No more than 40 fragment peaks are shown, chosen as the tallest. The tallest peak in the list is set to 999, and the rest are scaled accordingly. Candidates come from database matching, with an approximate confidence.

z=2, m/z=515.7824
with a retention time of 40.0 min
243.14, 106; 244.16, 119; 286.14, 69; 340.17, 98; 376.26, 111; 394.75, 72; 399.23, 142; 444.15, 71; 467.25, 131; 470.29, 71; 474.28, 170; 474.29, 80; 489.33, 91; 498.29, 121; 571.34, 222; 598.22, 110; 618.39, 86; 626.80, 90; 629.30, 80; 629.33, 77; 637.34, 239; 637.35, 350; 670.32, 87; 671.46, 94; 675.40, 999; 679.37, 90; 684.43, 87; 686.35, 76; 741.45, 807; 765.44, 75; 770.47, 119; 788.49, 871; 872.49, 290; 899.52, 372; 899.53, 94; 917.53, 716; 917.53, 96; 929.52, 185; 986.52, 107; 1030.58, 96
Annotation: 244.16 [y2], 571.34 [y5], 684.43 [y6], 741.45 [y7], 872.49 [y8], 929.52 [y9], 670.32 [b7-H2O], 286.14 [int GID], 399.23 [int GIDL]
Leading candidate: TGMGIDLVPK (prob. 99%)
Calculated monoisotopic mass: 1029.5529 Da
Cleavages seen: 6 of 9
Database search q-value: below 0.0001
Order not shown by the fragments: D6-V8, P9-K10

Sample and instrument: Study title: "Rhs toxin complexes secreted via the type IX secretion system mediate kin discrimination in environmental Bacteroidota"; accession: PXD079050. This sample is of Chryseobacterium nematophagum origin. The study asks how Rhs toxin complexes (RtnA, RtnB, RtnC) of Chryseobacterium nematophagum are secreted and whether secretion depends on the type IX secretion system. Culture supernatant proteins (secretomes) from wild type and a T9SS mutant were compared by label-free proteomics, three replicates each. Conditions of this sample: material: culture supernatant (secreted proteins); genotype: wild type; time: overnight culture; extract: TCA precipitation. The proteins were cleaved with trypsin. The instrument used was timsTOF HT.